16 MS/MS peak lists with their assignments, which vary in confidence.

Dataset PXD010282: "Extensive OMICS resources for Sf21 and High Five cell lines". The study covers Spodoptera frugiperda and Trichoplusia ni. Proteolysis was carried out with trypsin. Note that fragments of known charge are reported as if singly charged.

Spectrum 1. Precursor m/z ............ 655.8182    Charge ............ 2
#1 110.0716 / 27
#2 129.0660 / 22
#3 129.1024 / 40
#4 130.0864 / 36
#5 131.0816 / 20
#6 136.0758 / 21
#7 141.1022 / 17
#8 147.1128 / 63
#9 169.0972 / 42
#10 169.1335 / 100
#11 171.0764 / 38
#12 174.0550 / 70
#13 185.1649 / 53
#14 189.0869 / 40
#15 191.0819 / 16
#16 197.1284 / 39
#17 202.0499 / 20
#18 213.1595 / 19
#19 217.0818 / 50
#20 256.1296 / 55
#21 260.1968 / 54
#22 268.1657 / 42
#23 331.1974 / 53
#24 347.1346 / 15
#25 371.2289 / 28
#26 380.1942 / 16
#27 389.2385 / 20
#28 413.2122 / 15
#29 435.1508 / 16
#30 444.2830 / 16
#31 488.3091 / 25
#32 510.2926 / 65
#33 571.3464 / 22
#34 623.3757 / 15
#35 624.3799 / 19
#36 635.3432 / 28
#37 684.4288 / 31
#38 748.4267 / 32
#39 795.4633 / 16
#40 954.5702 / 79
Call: unknown
Measured neutral mass: 1309.622 Da

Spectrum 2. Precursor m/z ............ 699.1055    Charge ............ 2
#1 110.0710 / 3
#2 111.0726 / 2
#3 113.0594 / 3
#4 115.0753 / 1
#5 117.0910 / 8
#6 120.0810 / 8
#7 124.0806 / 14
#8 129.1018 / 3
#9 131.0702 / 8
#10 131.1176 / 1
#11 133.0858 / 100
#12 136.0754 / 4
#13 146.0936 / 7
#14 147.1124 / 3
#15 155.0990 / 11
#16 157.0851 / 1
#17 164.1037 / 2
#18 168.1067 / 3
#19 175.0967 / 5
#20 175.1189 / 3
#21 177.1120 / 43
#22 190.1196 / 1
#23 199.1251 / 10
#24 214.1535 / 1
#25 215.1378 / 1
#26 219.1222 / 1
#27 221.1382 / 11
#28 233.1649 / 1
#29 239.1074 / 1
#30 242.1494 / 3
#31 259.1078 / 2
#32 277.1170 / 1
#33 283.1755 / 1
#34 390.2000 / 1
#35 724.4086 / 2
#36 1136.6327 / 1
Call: no peptide assigned
Measured neutral mass: 1396.196 Da

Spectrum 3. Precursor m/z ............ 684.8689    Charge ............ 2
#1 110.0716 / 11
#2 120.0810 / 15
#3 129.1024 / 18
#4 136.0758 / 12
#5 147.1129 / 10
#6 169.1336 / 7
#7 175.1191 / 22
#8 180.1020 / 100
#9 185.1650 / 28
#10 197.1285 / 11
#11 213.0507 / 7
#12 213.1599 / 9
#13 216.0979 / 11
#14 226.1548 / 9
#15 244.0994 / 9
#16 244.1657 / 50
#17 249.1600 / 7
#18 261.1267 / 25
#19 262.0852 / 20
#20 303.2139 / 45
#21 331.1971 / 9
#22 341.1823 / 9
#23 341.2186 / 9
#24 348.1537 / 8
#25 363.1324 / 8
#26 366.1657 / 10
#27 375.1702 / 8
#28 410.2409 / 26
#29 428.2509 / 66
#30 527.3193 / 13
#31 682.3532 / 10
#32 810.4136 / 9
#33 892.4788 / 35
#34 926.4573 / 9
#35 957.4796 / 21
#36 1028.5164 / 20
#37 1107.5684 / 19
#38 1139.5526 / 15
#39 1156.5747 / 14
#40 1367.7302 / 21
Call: unidentified
Measured neutral mass: 1367.723 Da

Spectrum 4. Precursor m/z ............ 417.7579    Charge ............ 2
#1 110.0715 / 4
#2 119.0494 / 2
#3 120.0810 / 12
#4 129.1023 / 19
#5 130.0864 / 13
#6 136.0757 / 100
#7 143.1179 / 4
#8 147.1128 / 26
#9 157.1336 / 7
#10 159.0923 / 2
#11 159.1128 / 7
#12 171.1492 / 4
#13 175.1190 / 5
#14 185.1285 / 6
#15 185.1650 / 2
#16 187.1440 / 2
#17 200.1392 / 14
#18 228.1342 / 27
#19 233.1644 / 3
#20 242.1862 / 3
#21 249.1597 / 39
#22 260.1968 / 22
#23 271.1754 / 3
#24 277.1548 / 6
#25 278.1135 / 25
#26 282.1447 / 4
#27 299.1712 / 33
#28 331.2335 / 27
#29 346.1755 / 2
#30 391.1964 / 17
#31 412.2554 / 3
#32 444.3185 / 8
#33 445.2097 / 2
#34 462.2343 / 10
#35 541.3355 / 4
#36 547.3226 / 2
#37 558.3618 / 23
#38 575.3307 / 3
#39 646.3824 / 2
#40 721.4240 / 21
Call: LYNIALK (confidence 0.95)
Calculated mass: 833.5011 Da | Measured neutral mass: 833.501 Da | Order not fixed by the main ion series: none
Fragment ions:
  147.11 y1
  260.20 y2
  331.23 y3
  444.32 y4
  558.36 y5
  721.42 y6
  277.15 b2
  391.20 b3
  129.10 y1-H2O
  130.09 y1-NH3
  242.19 y2-H2O
  541.34 y5-NH3
  249.16 a2
  157.13 int. IA-CO
  185.13 int. IA
  200.14 int. NI-CO
  228.13 int. NI
  278.11 int. YN
  299.17 int. NIA
  412.26 int. NIAL
  462.23 int. YNIA
  136.08 immonium Y

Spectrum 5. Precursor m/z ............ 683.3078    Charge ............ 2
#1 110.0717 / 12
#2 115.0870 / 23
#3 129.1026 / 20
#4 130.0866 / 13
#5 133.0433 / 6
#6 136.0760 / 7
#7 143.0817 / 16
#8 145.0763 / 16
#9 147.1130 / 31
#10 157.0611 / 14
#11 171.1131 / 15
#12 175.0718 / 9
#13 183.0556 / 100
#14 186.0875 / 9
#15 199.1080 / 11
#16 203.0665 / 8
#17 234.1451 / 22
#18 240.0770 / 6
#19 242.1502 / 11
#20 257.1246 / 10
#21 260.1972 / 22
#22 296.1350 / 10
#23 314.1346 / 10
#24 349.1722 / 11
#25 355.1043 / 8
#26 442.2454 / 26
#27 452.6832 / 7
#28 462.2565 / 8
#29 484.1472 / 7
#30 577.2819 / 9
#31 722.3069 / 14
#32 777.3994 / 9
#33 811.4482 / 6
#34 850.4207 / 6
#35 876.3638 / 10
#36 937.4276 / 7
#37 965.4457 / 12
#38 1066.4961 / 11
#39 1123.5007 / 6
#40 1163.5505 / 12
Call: no peptide assigned
Measured neutral mass: 1364.601 Da

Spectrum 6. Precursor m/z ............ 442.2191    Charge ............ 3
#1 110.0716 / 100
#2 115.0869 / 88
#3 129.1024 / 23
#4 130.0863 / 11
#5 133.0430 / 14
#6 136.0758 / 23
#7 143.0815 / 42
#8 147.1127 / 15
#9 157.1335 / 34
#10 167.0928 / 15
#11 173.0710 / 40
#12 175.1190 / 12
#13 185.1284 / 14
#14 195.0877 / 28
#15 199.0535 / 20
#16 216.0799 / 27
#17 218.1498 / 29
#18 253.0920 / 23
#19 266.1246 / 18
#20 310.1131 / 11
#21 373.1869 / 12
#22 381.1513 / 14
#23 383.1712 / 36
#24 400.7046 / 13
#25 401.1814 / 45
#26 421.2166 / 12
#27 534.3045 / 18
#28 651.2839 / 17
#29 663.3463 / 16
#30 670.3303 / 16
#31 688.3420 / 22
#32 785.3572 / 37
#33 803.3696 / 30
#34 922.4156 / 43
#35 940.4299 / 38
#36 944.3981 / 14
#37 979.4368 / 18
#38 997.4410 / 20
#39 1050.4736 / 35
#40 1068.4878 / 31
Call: none found
Measured neutral mass: 1323.635 Da

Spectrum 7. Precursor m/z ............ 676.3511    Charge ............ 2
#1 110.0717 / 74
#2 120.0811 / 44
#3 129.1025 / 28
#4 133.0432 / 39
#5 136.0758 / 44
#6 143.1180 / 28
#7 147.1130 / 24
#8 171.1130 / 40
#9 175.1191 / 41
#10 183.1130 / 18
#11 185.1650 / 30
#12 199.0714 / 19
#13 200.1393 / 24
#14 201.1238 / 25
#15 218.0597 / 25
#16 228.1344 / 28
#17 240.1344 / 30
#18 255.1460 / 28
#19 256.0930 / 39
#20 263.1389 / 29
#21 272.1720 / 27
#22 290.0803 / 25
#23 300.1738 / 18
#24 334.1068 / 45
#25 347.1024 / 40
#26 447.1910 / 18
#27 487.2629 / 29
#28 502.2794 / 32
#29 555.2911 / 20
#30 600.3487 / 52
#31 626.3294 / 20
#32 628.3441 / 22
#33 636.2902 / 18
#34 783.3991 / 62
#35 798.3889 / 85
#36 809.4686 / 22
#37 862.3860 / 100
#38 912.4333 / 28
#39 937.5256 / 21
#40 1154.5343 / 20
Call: unknown
Measured neutral mass: 1350.688 Da

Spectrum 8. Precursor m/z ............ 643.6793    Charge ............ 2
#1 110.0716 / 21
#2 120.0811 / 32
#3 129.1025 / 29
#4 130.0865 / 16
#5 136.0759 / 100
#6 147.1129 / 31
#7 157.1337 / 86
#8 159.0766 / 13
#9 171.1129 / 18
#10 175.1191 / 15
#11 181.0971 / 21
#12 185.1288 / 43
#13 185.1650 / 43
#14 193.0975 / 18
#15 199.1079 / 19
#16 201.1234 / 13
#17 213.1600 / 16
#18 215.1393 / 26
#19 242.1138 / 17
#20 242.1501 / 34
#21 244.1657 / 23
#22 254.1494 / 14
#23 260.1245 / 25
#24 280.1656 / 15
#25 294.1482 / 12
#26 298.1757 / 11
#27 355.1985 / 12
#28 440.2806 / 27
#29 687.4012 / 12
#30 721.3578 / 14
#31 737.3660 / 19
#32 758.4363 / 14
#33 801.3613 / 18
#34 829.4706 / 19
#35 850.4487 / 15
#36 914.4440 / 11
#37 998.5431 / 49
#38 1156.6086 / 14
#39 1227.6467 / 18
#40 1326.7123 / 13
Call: no reliable match
Measured neutral mass: 1285.344 Da

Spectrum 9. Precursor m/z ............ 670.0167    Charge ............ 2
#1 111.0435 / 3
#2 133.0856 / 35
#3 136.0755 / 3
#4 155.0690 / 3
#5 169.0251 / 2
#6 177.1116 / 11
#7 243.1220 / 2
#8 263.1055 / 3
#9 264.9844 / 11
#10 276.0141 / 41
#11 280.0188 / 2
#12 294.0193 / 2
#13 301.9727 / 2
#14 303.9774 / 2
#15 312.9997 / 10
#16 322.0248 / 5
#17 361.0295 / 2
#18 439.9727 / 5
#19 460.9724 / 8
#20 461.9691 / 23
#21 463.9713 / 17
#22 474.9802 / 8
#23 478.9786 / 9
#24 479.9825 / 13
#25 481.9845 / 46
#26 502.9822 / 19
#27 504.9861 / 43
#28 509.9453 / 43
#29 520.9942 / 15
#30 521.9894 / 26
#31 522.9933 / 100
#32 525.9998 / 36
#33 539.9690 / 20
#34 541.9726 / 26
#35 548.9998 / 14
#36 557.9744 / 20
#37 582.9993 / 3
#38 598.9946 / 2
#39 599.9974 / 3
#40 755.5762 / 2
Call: no confident match
Measured neutral mass: 1338.019 Da

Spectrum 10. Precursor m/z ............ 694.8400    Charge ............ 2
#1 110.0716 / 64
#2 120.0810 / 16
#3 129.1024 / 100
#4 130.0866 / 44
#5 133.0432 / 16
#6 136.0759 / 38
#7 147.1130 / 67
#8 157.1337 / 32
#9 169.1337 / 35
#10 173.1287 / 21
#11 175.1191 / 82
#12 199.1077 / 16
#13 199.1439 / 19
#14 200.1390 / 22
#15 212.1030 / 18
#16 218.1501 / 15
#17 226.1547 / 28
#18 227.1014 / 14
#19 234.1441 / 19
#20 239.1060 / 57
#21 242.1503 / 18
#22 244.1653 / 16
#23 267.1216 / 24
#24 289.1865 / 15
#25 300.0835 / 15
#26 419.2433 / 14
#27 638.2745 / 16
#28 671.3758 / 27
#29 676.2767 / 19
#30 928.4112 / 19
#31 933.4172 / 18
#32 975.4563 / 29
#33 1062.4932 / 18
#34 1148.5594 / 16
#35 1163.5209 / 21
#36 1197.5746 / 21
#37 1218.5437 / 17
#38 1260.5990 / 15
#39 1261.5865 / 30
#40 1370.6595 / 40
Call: unknown
Measured neutral mass: 1387.665 Da

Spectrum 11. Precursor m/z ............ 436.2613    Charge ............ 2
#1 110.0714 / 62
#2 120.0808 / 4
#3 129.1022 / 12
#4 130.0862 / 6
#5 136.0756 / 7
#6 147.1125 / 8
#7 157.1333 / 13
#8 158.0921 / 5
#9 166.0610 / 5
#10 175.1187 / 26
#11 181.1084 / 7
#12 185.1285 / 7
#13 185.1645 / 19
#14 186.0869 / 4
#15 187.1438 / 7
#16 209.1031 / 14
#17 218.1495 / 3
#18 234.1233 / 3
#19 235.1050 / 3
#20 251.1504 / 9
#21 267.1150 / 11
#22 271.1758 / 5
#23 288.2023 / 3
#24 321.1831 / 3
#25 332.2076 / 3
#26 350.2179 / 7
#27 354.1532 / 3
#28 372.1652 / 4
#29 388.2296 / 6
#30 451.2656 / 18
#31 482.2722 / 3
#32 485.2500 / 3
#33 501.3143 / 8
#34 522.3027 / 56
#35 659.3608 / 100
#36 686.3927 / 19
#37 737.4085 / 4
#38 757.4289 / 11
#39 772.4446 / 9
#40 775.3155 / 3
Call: VLHAYLR (confidence 0.95)
Calculated mass: 870.5076 Da | Organism: Spodoptera frugiperda | Measured neutral mass: 870.508 Da | Order not fixed by the main ion series: none
Fragment ions:
  175.12 y1
  288.20 y2
  451.27 y3
  522.30 y4
  659.36 y5
  772.44 y6
  350.22 b3
  158.09 y1-NH3
  271.18 y2-NH3
  332.21 b3-H2O
  185.16 a2
  181.11 int. HA-CO
  209.10 int. HA
  235.11 int. AY
  251.15 int. LH
  372.17 int. HAY
  485.25 int. LHAY
  110.07 immonium H
  136.08 immonium Y

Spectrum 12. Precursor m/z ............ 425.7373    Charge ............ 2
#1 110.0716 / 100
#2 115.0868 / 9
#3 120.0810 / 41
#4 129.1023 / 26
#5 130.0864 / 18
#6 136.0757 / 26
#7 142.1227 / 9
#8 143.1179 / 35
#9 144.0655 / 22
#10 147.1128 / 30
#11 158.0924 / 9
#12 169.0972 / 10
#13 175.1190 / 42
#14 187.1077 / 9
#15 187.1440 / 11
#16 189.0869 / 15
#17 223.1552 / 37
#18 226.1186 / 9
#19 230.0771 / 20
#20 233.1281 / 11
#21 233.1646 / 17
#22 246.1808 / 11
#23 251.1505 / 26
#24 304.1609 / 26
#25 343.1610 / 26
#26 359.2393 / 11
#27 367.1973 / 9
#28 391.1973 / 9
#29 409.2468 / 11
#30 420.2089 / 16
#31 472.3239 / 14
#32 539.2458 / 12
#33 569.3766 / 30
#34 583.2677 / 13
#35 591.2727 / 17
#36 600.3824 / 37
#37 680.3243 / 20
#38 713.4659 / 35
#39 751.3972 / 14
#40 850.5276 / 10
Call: VDNLYVK (confidence 0.75) or anything else (confidence 0.25)
Measured neutral mass: 849.460 Da
Fragment ions:
  147.11 y1
  246.18 y2
  409.25 y3
  751.40 y6
  129.10 y1-H2O
  130.09 y1-NH3
  367.20 y6-H2O^2
  187.11 a2
  136.08 immonium Y

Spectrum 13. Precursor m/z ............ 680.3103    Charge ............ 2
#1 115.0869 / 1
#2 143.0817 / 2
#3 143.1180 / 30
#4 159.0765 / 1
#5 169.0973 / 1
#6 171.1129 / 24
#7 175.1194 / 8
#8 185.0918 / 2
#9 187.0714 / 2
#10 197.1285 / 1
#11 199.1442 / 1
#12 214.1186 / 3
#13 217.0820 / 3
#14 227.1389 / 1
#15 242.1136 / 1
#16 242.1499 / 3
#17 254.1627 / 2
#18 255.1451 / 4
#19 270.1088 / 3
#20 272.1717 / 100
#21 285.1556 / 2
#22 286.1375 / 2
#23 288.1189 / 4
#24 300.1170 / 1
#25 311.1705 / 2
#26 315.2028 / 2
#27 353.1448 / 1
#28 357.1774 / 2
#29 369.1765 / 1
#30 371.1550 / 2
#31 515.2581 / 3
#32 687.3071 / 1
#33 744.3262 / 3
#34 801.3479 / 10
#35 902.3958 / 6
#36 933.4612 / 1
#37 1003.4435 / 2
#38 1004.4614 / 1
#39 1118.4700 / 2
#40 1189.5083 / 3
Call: LGGTEC(+57.02)MHGEIR (confidence 0.50) or anything else (confidence 0.50)
Measured neutral mass: 1358.606 Da
Fragment ions:
  175.12 y1
  902.40 y7
  1189.51 y10
  171.11 b2
  311.17 b4-H2O
  143.12 a2
  270.11 int. GTE-H2O
  288.12 int. GTE

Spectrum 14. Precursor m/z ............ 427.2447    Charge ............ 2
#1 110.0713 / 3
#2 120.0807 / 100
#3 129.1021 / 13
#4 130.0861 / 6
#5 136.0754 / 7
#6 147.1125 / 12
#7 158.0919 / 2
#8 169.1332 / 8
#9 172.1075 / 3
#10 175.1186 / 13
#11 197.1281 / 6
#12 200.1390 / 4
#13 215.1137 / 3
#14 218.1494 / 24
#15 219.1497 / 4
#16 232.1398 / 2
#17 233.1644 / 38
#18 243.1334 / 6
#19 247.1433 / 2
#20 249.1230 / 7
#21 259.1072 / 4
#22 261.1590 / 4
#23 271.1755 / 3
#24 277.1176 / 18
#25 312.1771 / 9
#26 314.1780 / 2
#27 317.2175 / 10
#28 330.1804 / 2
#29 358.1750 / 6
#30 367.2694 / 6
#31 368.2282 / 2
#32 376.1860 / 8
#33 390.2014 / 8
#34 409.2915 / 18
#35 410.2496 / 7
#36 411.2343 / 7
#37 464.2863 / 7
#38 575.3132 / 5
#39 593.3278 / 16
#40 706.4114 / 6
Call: FIEFVAK (confidence 0.95)
Calculated mass: 852.4745 Da | Measured neutral mass: 852.475 Da | Order not fixed by the main ion series: none
Fragment ions:
  147.11 y1
  218.15 y2
  317.22 y3
  464.29 y4
  593.33 y5
  706.41 y6
  261.16 b2
  390.20 b3
  129.10 y1-H2O
  130.09 y1-NH3
  200.14 y2-H2O
  575.31 y5-H2O
  233.16 a2
  219.15 int. FV-CO
  243.13 int. IE
  247.14 int. FV
  249.12 int. EF-CO
  259.11 int. EF-H2O
  277.12 int. EF
  358.18 int. EFV-H2O
  376.19 int. EFV
  120.08 immonium F

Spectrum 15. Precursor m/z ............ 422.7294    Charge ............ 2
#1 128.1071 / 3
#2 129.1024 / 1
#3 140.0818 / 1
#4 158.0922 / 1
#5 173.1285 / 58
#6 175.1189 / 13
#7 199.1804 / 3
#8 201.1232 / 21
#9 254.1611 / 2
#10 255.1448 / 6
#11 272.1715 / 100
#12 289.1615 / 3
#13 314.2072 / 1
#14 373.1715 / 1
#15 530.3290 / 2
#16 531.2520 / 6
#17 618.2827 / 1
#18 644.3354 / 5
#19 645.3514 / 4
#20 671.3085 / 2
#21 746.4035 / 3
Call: SLLSGDPR (confidence 0.70) or anything else (confidence 0.30)
Measured neutral mass: 843.444 Da
Fragment ions:
  175.12 y1
  272.17 y2
  531.25 y5
  644.34 y6
  201.12 b2
  314.21 b3
  158.09 y1-NH3
  254.16 y2-H2O
  255.14 y2-NH3
  173.13 a2
  373.17 int. LSGD

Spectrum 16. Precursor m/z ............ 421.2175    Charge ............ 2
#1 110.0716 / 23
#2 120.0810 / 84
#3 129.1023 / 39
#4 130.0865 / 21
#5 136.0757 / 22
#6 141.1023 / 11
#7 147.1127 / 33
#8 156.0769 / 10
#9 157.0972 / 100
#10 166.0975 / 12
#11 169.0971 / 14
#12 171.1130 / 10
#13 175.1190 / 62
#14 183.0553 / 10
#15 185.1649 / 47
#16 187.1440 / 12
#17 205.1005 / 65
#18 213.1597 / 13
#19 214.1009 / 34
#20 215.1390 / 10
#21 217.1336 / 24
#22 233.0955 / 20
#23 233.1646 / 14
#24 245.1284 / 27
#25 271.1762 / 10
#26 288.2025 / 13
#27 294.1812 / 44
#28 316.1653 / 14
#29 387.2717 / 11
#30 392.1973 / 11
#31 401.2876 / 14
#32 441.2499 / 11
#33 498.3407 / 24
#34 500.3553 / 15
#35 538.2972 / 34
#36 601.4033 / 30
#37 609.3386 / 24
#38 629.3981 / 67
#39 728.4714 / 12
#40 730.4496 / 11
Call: TMAPFFK (confidence 0.85) or anything else (confidence 0.15)
Calculated mass: 840.4204 Da | Measured neutral mass: 840.420 Da | Order not fixed by the main ion series: T1-M2
Fragment ions:
  147.11 y1
  294.18 y2
  441.25 y3
  538.30 y4
  609.34 y5
  233.10 b2
  129.10 y1-H2O
  130.09 y1-NH3
  205.10 a2
  316.17 int. APF
  392.20 int. PFF
  120.08 immonium F